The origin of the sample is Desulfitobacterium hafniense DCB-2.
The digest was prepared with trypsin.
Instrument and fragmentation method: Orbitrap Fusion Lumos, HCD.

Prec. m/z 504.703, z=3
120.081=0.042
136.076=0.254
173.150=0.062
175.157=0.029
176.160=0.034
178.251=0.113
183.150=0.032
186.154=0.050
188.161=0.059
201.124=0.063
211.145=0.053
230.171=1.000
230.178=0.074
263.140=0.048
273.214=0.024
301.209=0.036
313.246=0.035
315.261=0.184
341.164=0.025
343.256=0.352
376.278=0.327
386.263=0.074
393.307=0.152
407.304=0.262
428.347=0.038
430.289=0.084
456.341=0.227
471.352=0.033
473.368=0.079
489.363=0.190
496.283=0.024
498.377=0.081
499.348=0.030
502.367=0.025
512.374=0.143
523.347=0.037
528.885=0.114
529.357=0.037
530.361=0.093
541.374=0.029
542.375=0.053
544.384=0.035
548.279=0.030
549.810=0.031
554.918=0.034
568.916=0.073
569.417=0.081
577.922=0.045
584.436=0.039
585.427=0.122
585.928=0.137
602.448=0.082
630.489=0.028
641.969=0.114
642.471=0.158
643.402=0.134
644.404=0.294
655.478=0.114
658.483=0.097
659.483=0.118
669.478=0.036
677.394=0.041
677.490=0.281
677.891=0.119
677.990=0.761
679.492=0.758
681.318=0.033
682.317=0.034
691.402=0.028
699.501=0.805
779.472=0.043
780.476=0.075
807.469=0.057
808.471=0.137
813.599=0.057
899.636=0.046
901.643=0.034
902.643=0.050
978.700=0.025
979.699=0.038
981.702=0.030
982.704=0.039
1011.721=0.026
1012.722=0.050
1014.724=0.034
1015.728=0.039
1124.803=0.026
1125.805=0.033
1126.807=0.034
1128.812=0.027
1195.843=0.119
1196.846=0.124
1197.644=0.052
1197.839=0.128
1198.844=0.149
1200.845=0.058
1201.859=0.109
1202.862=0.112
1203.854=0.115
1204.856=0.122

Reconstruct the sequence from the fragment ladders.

Since the precursor at m/z 504.703 has charge 3+, its neutral mass is 1511.087 Da.

Reading the y ions from the C-terminus, with water plus a proton (19.018) as the start:
y1 376.278: +357.260 = K(+229.16)
y2 489.363: +113.085 = L/I
y3 602.448: +113.085 = L/I
y4 699.501: +97.053 = P
From the final y ion to the full peptide (MH+): 812.59 = unidentified residues

In the b series, reading runs from the N-terminus and begins at a proton (1.007):
b1 343.256: +342.249 = L/I with the terminal +229.16
b2 456.341: +113.085 = L/I
b3 813.599: +357.258 = K(+229.16)

Record: peptide [TMT6plex]-LLK[TMT6plex]PLIK[TMT6plex], matched; mass 1511.078 Da, calculated. Note that the steps do not separate L from I.

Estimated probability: 99%
Ions assigned:
ion	m/z
intact tag	230.17
a1	315.26
b1	343.26
y1	376.28
b3++	407.30
a2	428.35
b2	456.34
y2-H2O	471.35
y2	489.36
b5++	512.37
y5++	528.89
b6++	568.92
b6++ isotope	569.42
y3-H2O	584.44
y6++	585.43
y6++ isotope	585.93
y3	602.45
y4	699.50
b3	813.60